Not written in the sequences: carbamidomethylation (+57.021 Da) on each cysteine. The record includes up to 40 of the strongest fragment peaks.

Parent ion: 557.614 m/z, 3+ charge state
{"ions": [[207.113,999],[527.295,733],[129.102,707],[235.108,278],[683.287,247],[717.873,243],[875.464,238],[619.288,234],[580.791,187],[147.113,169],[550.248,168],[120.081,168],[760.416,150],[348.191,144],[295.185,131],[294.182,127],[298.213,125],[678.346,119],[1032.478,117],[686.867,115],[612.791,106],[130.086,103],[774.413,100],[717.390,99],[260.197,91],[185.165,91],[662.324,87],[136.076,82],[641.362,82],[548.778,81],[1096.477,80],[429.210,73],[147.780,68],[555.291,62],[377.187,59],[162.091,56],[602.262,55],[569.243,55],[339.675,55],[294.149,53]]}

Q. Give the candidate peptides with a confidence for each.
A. SFLVKGNEINQM(+15.99)M(+15.99)K
Est. probability: 99%

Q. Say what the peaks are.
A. y1 +K = 147.113 | y2 +M(+15.99) = 294.149 | y4 +QM(+15.99) = 569.243 | y5 +N = 683.287 | y9 = 1096.477 | y10^2 +K = 612.791 | y11^2 +V = 662.324 | b2 +SF = 235.108 | b3 +L = 348.191 | b8 = 875.464 | y1-H2O = 129.102 | y1-NH3 = 130.086 | y3-CH4SO = 377.187 | y5-CH4SO = 619.288 | y9-CH4SO = 1032.478 | y10-CH4SO^2 = 580.791 | a2 = 207.113 | internal-KGNE = 429.210 | F immonium = 120.081

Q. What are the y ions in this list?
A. y1, y2, y4, y5, y9, y10 and y11.

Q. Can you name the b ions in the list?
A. b2, b3 and b8.

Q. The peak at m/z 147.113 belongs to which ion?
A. Peak m/z 147.113 -> y1: the last residue (K), charge 1+.